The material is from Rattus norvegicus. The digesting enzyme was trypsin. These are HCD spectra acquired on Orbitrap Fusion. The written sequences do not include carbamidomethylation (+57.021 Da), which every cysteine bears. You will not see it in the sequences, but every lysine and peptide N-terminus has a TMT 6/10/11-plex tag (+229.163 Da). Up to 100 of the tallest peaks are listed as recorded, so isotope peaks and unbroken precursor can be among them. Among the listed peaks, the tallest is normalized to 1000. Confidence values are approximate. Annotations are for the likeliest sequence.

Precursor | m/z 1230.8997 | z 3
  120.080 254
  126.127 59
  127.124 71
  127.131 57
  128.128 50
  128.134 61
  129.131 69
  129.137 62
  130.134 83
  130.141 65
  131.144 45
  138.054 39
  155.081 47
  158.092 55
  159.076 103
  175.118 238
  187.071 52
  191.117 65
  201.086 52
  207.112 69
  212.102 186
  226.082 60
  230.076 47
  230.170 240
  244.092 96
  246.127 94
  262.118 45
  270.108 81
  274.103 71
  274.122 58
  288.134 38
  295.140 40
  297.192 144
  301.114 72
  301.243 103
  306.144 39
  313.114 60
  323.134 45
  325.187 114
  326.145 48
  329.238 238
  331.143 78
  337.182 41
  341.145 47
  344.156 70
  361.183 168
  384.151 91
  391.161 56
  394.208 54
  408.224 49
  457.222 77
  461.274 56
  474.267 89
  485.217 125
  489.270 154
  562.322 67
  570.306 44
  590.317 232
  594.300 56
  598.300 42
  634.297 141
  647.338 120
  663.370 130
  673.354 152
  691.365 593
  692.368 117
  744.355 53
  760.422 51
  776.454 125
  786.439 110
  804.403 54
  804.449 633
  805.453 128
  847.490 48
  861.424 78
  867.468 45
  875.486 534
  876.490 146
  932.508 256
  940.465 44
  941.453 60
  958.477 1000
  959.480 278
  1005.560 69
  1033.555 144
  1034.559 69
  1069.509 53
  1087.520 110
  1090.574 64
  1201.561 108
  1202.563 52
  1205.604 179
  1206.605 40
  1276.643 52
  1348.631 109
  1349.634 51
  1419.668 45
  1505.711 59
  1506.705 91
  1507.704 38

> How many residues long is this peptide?
Length: 34 residues.

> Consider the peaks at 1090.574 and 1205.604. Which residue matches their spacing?
Spacing 115.030 -> aspartate (D), residue mass 115.027.

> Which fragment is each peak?
F immonium = 120.080; tag reporter = 126.127; tag reporter = 127.124; tag reporter = 127.131; tag reporter = 128.128; tag reporter = 128.134; tag reporter = 129.131; tag reporter = 129.137; tag reporter = 130.134; tag reporter = 130.141; tag reporter = 131.144; internal PG = 155.081; y1-NH3 = 158.092; internal GT = 159.076; y1 = 175.118; internal DA = 187.071; internal AE = 201.086; internal PGG = 212.102; internal NE-H2O = 226.082; internal ND = 230.076; cleaved tag = 230.170; internal NE = 244.092; internal LC-CO = 246.127; internal FN = 262.118; internal TGD = 274.103; internal LC = 274.122; internal SFA-H2O = 288.134; internal DAN = 301.114; a1 = 301.243; internal SFA = 306.144; internal NEP-H2O = 323.134; internal PGGL = 325.187; b1 = 329.238; internal GLC = 331.143; internal NEP = 341.145; y3-NH3 = 344.156; y3 = 361.183; internal FNE = 391.161; a2 = 461.274; y4 = 474.267; internal PGGLC = 485.217; b2 = 489.270; a3 = 562.322; b3 = 590.317; internal PGGLCI = 598.300; y5 = 634.297; a4 = 663.370; b4-H2O = 673.354; b4 = 691.365; b4 M+1 = 692.368; a5 = 776.454; b5-H2O = 786.439; y7 = 804.403; b5 = 804.449; b5 M+1 = 805.453; a6 = 847.490; y8 = 861.424; b6 = 875.486; b6 M+1 = 876.490; b7 = 932.508; y9-H2O = 940.465; y9-NH3 = 941.453; y9 = 958.477; y9 M+1 = 959.480; a8 = 1005.560; b8 = 1033.555; b8 M+1 = 1034.559; y10-H2O = 1069.509; y10 = 1087.520; b9 = 1090.574; y11 = 1201.561; y11 M+1 = 1202.563; b10 = 1205.604; b10 M+1 = 1206.605; b11 = 1276.643; y12 = 1348.631; y12 M+1 = 1349.634; y13 = 1419.668; b13 = 1505.711; y14 = 1506.705; y14 M+1 = 1507.704

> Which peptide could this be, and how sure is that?
VCTTLAGTGDANDASSSFAESAFNEPGGLCIGER 0.99

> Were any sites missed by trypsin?
The peptide contains none.

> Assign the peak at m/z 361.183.
Identity of m/z 361.183: y3 - the last 3 residues (GER), charge 1+.